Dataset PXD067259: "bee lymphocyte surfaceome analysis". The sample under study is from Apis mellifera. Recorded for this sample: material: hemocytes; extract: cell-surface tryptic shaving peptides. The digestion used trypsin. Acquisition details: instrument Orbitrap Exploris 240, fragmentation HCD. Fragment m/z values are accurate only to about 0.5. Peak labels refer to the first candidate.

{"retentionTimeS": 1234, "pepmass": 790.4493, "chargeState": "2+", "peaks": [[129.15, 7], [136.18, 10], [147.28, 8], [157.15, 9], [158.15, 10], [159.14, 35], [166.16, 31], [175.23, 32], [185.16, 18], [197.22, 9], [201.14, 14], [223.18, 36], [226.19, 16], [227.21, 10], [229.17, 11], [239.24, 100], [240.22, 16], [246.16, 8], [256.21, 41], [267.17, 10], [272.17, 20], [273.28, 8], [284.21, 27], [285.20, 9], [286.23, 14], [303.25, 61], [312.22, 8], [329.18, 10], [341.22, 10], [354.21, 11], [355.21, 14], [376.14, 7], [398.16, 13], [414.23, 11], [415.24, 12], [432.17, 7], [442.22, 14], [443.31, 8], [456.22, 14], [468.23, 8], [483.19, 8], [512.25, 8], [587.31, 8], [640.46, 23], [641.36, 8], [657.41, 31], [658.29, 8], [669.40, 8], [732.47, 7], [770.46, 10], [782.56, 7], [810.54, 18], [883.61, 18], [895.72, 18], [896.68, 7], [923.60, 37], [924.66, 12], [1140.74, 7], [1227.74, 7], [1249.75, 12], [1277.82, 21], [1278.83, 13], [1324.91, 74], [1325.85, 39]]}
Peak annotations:
157.15 y1-H2O
158.15 y1-NH3
175.23 y1
239.24 b2-NH3
256.21 b2
286.23 y2-NH3
303.25 y2
414.23 y3-H2O
415.24 y3-NH3
432.17 y3
640.46 y5-NH3
641.36 y5-NH3 isotope
657.41 y5
658.29 y5 isotope
669.40 a7
770.46 y6
782.56 a8
810.54 b8
883.61 y7
923.60 b9
924.66 b9 isotope
1140.74 y10
1227.74 y11
1277.82 b12
1278.83 b12 isotope
1324.91 y12
1325.85 y12 isotope
Top hit: VRPSSGILLPQEQR (confidence 0.99)
Modifications: none; Chemical formula: C68H118N22O21; Monoisotopic mass: 1578.8842 Da; Precursor error: -0.1 ppm; Explained intensity: 57%; Source protein: Motile sperm domain-containing protein 2 (409739, A0A7M7TEZ2); Protein's organism: Apis mellifera; Neutral mass: 1578.884 Da; Order not fixed by the main ion series: V1-R2, S5-I7, P10-Q11